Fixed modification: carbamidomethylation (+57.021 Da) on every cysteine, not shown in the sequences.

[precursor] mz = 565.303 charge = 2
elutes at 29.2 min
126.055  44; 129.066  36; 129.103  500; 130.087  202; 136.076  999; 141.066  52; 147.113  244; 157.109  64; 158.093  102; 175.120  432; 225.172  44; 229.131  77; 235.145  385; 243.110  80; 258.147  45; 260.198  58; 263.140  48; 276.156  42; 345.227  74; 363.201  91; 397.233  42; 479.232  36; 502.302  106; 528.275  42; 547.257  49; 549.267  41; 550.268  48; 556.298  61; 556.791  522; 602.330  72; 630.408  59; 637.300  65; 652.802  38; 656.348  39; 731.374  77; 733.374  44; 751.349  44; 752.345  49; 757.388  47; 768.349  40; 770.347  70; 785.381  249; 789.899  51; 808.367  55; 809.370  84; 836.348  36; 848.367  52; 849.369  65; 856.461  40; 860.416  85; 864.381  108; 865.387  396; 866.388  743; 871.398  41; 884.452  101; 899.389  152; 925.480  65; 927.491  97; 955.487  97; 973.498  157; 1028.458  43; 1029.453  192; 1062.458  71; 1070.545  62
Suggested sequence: RLEEAGEVAR
Chance of being right: 99%
Competing matches: none in contention
PTMs: none
Formula: C46H80N16O17
Explained intensity: 30%
Source protein: Nuclear pore complex protein Nup154 (A0A8R2LXZ4)
Position in protein: 1093-1102
Taxon: Bombyx mori
Observed mass: 1128.591 Da
Ions assigned: 556.79 is precursor-17^2, 175.12 is y1, 785.38 is b7, 973.50 is y9, 158.09 is y1-17, 884.45 is b8, 927.49 is a9, 955.49 is b9, 860.42 is y8, 731.37 is y7, 229.13 is y2-17, 345.23 is y3, 602.33 is y6, 157.11 is y1-18, 556.30 is precursor-18^2, 757.39 is a7, 528.28 is b4, 856.46 is a8, 768.35 is b7-17, 656.35 is b6

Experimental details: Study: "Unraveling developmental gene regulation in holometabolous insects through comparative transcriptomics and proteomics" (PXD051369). Derived from Bombyx mori. Digestion was done with trypsin. For these measurements the instrument was Orbitrap Exploris 480 and fragmentation was done by HCD.